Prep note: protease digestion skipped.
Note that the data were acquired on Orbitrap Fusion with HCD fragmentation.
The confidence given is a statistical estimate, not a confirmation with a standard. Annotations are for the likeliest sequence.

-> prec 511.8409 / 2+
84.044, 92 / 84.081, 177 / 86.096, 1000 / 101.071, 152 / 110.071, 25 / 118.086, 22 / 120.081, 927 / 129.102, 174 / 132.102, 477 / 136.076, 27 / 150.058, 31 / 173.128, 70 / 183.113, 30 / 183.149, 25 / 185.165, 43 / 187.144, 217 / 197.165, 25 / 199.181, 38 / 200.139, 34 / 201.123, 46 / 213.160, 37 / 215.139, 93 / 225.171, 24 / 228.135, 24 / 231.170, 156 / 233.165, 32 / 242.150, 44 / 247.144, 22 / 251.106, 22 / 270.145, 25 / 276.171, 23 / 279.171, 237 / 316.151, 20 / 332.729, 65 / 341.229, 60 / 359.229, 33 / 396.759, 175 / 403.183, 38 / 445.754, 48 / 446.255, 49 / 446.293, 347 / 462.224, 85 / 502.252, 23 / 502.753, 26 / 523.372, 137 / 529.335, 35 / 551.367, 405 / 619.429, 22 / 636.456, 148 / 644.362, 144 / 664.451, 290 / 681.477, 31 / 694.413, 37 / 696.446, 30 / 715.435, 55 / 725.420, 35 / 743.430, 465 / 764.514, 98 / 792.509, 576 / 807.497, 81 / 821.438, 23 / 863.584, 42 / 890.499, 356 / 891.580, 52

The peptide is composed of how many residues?
The peptide is 9 residues long.

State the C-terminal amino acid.
Leucine or isoleucine (L/I)

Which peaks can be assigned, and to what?
84.044 (immonium Q-NH3) | 86.096 (immonium L/I) | 101.071 (immonium Q) | 132.102 (y1) | 200.139 (QV-CO internal) | 213.160 (y2-H2O) | 228.135 (QV internal) | 231.170 (y2) | 242.150 (IQ internal) | 332.729 (b6++) | 341.229 (b3) | 359.229 (y3) | 396.759 (b7++) | 446.293 (b8++) | 523.372 (a5) | 551.367 (b5) | 636.456 (a6) | 664.451 (b6) | 764.514 (a7) | 792.509 (b7) | 863.584 (a8) | 891.580 (b8)

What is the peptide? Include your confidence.
1) RLAPLIQVI, very high, 99%
Likely interfering peptide: KLSSLDVFI, charge 2, m/z 511.30; its peaks: 279.171 (y2) | 529.335 (b5) | 644.362 (b6) | 743.430 (b7) | 890.499 (b8)